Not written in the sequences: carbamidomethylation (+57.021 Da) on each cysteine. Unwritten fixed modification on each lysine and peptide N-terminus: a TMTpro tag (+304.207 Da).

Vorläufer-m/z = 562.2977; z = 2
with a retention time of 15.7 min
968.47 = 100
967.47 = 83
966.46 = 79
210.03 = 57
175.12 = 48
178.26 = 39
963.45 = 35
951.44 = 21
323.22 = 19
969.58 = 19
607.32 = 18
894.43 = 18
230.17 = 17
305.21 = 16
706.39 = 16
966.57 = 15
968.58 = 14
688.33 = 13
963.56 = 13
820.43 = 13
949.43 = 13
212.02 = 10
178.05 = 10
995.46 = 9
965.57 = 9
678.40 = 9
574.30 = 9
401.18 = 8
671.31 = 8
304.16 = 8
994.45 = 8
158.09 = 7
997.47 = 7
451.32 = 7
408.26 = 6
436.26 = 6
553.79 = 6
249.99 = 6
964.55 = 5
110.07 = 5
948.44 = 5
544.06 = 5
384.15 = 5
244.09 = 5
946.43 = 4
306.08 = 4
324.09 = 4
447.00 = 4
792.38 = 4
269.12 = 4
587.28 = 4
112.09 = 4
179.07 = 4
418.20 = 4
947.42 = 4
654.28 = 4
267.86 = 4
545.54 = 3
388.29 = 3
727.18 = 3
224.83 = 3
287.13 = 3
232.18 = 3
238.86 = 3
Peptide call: MNGVNER, 0.99
Modified residues: only the fixed ones
Formula: C39[13C]7H79N13[15N]2O15S
Intensity explained: 22%
Backbone bonds with an ion: 6 of 6
From protein: Spectrin alpha chain, erythrocytic 1 (Spta1, P08032)
Residues: 1686-1692
Organism: Mus musculus
Order not shown by the fragments: none
Identified fragments: {"112.09": "imm. R-NH3", "158.09": "y1-NH3", "175.12": "y1", "287.13": "y2-NH3", "304.16": "y2", "305.21": "whole tag", "401.18": "y3-NH3", "408.26": "a1", "418.20": "y3", "436.26": "b1", "553.79": "prec-NH3^2+", "574.30": "y5", "607.32": "b3", "671.31": "y6-NH3", "678.40": "a4", "688.33": "y6", "706.39": "b4", "820.43": "b5"}

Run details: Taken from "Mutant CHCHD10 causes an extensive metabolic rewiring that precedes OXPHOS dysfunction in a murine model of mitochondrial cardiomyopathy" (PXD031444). Organism(s): Mus musculus. Sample conditions: material: heart. Proteins were digested with trypsin. Spectra from Orbitrap Fusion Lumos, fragmentation method HCD.